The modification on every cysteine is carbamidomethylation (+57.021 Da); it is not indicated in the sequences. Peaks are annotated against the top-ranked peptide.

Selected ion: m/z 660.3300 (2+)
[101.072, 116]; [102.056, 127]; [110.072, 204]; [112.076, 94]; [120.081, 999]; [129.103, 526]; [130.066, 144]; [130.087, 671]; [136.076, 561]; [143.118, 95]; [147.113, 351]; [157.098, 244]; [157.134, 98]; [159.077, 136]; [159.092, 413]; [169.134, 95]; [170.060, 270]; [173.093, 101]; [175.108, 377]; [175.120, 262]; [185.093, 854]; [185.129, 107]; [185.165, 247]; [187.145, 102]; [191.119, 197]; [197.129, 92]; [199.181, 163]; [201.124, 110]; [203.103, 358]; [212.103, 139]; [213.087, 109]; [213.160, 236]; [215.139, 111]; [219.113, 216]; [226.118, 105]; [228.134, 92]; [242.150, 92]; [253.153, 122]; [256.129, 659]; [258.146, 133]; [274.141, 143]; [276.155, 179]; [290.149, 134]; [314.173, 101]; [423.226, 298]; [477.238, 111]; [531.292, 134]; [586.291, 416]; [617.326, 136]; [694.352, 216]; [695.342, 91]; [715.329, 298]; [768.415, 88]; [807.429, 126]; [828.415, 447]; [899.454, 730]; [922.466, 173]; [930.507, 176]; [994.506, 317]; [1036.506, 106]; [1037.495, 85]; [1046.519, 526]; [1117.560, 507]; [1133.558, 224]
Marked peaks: 147.113 y1, 276.155 y2, 423.226 y3, 586.291 y4, 715.329 y5, 828.415 y6, 899.454 y7, 1046.519 y8, 1117.560 y9, 203.103 b2, 274.141 b3, 129.103 y1-H2O, 130.087 y1-NH3, 258.146 y2-H2O, 185.093 b2-H2O, 256.129 b3-H2O, 175.108 a2, 157.134 int(AL-CO), 173.093 int(TA), 185.129 int(AL), 191.119 int(AF-CO), 219.113 int(AF), 290.149 int(AFA), 314.173 int(ALE), 477.238 int(ALEY), 102.056 immonium E, 120.081 immonium F, 136.076 immonium Y
Top hit: TTAFALEYFEK, near certain
Mods: none
Calculated monoisotopic mass: 1318.6445 Da
Backbone bonds with an ion: 9 of 10
Source protein: Aminopeptidase (Tb03.48K5.390, Q582Q6)
Protein positions: 237-247
Taxon: Trypanosoma brucei

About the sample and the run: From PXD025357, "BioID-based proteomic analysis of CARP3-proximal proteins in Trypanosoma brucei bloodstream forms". The material is from Trypanosoma brucei. Conditions of this sample: material: cells; time: bloodstream form. Proteins were cut into peptides with trypsin. MS used: Q Exactive. Peaks come from MaxQuant's processed lists, in which most multiply charged fragments are given as 1+.